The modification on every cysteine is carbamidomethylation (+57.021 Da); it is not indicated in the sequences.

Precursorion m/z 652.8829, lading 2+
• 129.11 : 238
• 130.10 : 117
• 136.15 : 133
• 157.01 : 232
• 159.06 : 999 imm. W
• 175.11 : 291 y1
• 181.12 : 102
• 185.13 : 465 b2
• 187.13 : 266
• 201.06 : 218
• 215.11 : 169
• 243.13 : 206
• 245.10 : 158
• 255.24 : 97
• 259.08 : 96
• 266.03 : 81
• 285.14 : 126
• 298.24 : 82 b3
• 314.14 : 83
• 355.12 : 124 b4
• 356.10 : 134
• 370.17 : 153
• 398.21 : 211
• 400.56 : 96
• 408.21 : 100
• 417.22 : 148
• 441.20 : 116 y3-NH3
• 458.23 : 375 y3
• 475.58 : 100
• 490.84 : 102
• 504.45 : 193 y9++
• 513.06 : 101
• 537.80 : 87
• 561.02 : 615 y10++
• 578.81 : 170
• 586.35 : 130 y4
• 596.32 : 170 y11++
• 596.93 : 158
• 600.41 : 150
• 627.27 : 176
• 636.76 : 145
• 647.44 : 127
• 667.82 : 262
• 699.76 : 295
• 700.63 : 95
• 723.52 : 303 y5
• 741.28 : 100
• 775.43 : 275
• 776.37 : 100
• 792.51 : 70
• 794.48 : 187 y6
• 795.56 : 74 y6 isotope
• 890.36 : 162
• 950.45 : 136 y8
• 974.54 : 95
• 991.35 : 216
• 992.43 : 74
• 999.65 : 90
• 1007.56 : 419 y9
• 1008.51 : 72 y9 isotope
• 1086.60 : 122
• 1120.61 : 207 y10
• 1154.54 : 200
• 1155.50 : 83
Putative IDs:
* IALGGVAHKPWR, probability 99%
Molecular formula: C61H97N19O13 | Mass error: -0.1 ppm | Share of listed intensity explained: 42% | Cleavages seen: 9 of 11 | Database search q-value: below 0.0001 | Order taken from the database: G5-V6, P10-W11

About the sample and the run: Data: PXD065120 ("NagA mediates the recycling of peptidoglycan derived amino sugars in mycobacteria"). The sample was sourced from Mycolicibacterium smegmatis. Experimental condition: material: whole cells; medium: Middlebrook 7H9; time: mid-exponential phase (OD600 0.8); genotype: nagA deletion mutant. The peptides result from digestion with trypsin. Instrument | Orbitrap Fusion. The fragment scans are low resolution (about ±0.5 m/z).